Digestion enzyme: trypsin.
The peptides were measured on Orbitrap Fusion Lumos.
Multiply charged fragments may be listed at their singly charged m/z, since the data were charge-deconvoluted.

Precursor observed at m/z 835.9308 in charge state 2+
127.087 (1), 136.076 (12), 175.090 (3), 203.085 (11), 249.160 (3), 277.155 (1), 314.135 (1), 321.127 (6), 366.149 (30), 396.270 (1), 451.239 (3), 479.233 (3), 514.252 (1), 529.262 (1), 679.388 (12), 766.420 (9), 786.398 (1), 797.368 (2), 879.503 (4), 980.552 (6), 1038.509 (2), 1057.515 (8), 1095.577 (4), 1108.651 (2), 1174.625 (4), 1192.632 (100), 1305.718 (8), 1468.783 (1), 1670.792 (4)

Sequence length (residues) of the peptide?
Peptide length = 15 residues.

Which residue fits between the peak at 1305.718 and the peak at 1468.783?
The spacing comes out at 163.065. That corresponds to tyrosine (Y), residue mass 163.063.

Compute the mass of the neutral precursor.
Computed: 1669.847 Da. Method: (m/z − 1.00728) × 2.

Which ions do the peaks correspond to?
mz,ion
136.076,Imm-Y
175.090,a2
203.085,b2
249.160,internal YL-CO
277.155,internal YL
314.135,internal PDT
366.149,b3
396.270,y3
451.239,a4
479.233,b4
514.252,internal PDTLS
679.388,y6
766.420,y7
879.503,y8
980.552,y9
1095.577,y10
1174.625,y11-H2O
1192.632,y11
1305.718,y12
1468.783,y13

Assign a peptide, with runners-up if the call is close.
AMYLPDTLSPADQLK[Label:13C(6)15N(2)] [0.99]